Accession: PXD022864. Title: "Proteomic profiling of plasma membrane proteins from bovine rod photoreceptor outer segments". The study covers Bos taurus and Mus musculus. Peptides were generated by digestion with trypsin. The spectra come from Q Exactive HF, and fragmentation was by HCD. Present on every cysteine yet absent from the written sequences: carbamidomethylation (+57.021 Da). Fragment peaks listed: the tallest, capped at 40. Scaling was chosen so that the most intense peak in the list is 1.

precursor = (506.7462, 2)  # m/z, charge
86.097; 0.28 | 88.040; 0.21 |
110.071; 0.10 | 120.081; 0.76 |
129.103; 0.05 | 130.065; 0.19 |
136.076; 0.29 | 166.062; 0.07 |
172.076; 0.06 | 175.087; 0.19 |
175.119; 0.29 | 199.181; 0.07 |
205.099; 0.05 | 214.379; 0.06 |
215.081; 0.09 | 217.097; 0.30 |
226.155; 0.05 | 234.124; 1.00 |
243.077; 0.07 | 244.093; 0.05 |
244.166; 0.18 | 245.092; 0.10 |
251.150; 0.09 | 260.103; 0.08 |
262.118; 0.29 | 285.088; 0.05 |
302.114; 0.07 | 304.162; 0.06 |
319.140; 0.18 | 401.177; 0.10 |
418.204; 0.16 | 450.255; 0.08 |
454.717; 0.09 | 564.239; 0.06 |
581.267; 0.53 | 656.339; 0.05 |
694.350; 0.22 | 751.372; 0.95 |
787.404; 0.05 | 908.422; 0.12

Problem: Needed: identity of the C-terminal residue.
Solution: Arginine (R).

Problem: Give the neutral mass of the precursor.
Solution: 1011.478 Da. Working: subtract the proton mass 1.00728 from the m/z, then multiply by 2.

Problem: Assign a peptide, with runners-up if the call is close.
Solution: NFGLYNER, near certain

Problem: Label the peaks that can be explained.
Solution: 86.097 = L/I immonium | 120.081 = F immonium | 136.076 = Y immonium | 175.119 = y1 | 205.099 = int. FG | 234.124 = a2 | 244.093 = int. NE | 245.092 = b2-NH3 | 262.118 = b2 | 302.114 = b3-NH3 | 304.162 = y2 | 319.140 = b3 | 401.177 = y3-NH3 | 418.204 = y3 | 564.239 = y4-NH3 | 581.267 = y4 | 694.350 = y5 | 751.372 = y6